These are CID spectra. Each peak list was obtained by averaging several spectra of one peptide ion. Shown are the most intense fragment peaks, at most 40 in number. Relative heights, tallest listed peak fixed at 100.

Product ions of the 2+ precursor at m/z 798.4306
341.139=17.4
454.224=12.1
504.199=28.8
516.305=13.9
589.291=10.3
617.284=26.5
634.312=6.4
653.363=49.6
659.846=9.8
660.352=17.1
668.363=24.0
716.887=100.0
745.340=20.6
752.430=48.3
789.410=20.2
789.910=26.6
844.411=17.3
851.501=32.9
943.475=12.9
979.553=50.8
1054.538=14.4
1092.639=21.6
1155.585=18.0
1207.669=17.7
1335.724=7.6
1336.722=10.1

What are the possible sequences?
YPQDIQVVHEVIR
Match probability: 0.99

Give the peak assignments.
716.887 is y12++; 979.553 is y8+; 653.363 is y5+; 752.430 is y6+; 851.501 is y7+; 504.199 is b4+; 789.910 is prec-NH3++; 617.284 is b5+; 668.363 is y11++; 1092.639 is y9+; 745.340 is b6+; 789.410 is prec-H2O++; 1207.669 is y10+; 341.139 is int PQD; 844.411 is b7+; 516.305 is y4+; 943.475 is b8+; 454.224 is int PQDI; 589.291 is a5+; 1336.722 is y11+ isotope; 659.846 is y11-NH3++; 1335.724 is y11+

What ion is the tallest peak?
Peak m/z 716.887 -> y12++: the last 12 residues (PQDIQVVHEVIR), charge 2+.

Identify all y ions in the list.
y4, y5, y6, y7, y8, y9, y10, y11 and y12.

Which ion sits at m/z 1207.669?
The signal at m/z 1207.669 is annotated y10+: the last 10 residues (DIQVVHEVIR), charge 1+.